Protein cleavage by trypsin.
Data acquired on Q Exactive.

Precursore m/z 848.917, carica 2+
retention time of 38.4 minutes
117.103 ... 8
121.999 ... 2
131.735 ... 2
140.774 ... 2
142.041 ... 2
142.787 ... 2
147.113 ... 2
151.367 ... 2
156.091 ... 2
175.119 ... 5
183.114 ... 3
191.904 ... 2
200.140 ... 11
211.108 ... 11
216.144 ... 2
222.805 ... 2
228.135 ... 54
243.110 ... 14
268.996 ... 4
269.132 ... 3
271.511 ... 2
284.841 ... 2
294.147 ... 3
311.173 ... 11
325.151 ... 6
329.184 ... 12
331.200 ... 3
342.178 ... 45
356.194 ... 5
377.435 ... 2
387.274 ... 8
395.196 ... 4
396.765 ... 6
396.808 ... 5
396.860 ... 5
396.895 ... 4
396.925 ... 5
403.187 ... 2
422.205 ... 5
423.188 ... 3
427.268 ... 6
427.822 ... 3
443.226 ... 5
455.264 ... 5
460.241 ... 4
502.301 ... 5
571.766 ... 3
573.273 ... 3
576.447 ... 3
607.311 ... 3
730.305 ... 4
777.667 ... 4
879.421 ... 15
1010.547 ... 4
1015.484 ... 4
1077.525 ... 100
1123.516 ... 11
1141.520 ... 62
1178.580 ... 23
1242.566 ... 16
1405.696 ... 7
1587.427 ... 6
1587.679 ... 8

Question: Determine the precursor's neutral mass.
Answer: Subtract 1.00728 from the m/z and multiply the result by 2: 1695.819 Da.

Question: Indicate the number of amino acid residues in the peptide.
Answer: Number of residues: 15.

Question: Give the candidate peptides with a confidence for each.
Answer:
- VQNITPTGTNFETM[Oxidation]K (0.99)

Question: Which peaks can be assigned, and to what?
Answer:
1077.525,y10-CH4SO
1141.520,y10
228.135,b2
342.178,b3
1242.566,y11
879.421,y8-CH4SO
329.184,int. NIT
311.173,int. NIT-H2O
1123.516,y10-H2O
200.140,a2
211.108,b2-NH3
1405.696,y13-CH4SO
427.268,a4
325.151,b3-NH3
356.194,int. QNI
455.264,b4
395.196,y3
460.241,y4-CH4SO
607.311,y5-CH4SO
294.147,y2
331.200,y3-CH4SO
147.113,y1

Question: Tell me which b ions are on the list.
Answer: b2, b3 and b4.